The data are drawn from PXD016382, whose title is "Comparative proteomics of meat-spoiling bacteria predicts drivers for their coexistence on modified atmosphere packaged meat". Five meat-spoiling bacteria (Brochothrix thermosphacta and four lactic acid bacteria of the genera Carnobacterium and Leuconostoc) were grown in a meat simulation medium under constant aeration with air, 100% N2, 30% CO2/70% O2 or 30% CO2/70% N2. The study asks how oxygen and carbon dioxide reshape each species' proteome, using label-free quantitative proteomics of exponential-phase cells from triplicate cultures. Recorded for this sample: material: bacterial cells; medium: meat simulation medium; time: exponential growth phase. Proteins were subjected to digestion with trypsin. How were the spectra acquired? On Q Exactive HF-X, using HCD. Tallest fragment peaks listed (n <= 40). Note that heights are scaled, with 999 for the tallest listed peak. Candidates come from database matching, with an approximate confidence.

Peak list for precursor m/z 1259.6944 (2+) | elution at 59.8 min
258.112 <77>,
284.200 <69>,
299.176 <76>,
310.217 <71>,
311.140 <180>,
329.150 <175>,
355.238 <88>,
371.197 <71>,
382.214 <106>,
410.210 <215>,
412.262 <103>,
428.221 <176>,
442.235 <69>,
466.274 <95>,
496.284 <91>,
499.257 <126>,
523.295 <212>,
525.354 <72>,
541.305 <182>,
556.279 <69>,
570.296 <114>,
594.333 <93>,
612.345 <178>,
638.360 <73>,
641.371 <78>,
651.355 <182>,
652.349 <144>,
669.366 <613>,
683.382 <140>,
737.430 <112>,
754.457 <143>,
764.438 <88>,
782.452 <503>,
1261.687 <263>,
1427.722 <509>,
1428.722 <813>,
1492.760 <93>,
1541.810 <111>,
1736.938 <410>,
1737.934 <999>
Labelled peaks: 1427.722 is y14, 1736.938 is y17, 258.112 is b2, 329.150 is b3, 428.221 is b4, 541.305 is b5, 612.345 is b6, 669.366 is b7, 782.452 is b8, 311.140 is b3-H2O, 410.210 is b4-H2O, 523.295 is b5-H2O, 594.333 is b6-H2O, 651.355 is b7-H2O, 764.438 is b8-H2O, 641.371 is a7, 754.457 is a8, 284.200 is int. AVL, 299.176 is int. QAV, 310.217 is int. IPV, 355.238 is int. AVLA, 412.262 is int. QAVL, 1428.722 is y14 13C
ID: EQAVLAGIPVIPGSNGPVSDLEEVK (90%)
Formula: C111H184N28O38; Calculated monoisotopic mass: 2517.3326 Da; Mass error: +16.5 ppm; Explained intensity: 66%; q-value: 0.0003